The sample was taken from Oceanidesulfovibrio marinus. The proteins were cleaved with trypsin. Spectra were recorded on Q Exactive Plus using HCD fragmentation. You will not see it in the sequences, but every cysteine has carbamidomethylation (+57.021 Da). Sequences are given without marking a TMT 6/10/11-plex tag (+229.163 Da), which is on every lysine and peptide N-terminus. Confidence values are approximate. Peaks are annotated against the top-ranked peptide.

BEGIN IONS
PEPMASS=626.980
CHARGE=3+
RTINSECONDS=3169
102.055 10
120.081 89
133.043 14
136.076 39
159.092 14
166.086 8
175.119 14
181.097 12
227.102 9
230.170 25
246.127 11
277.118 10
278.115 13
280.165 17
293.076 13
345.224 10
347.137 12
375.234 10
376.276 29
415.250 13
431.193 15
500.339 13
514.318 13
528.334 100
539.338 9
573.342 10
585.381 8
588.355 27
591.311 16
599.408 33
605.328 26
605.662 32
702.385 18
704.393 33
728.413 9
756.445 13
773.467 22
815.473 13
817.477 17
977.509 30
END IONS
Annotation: [(102.055, "immonium E"), (133.043, "immonium C(cam)"), (175.119, "y_1"), (230.170, "intact tag"), (345.224, "y_3"), (514.318, "b_3"), (728.413, "b_5")]
Top hit: GNLVDEACSMLDGLR, 90%
Modified residues: only the fixed ones; Molecular formula: C74[13C]4H132N21[15N]O27S2; Intensity explained: 11%; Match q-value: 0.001
Probably mixed in: TIEEIYEPFLIQR/3 at m/z 627.35, with b_3 573.342, b_4 702.385, y_6 773.467, b_5 815.473